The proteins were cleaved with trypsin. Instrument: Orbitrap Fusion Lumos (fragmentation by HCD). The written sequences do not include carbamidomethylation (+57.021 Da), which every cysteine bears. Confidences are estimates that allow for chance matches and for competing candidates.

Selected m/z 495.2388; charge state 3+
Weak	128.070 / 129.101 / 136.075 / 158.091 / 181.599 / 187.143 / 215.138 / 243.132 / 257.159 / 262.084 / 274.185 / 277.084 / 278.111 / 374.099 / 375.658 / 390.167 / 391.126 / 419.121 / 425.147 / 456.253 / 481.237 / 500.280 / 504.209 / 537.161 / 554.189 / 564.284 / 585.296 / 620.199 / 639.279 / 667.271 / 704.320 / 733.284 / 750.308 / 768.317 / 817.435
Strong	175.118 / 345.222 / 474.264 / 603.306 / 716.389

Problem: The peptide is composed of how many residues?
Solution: 12 residues in total.

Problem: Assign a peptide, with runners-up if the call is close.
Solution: YNM[Oxidation]ELTLEEAVR [very strong, 99%]

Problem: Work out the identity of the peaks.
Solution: 136.075 (immonium Y) | 158.091 (y1-NH3+) | 175.118 (y1+) | 187.143 (internal-LT-CO) | 215.138 (internal-LT) | 243.132 (internal-EL) | 257.159 (y2-NH3+) | 262.084 (internal-NM[Oxidation]) | 274.185 (y2+) | 277.084 (internal-M[Oxidation]E) | 278.111 (b2+) | 345.222 (y3+) | 390.167 (internal-M[Oxidation]EL) | 391.126 (internal-NM[Oxidation]E) | 425.147 (b3+) | 456.253 (y4-H2O+) | 474.264 (y4+) | 504.209 (internal-NM[Oxidation]EL) | 537.161 (b4-NH3+) | 554.189 (b4+) | 585.296 (y5-H2O+) | 603.306 (y5+) | 639.279 (a5+) | 667.271 (b5+) | 704.320 (b6-CH4SO+) | 716.389 (y6+) | 750.308 (b6-H2O+) | 768.317 (b6+) | 817.435 (y7+)

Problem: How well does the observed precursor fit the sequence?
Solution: By calculation the m/z is 495.2414, which means an error of -5.3 ppm.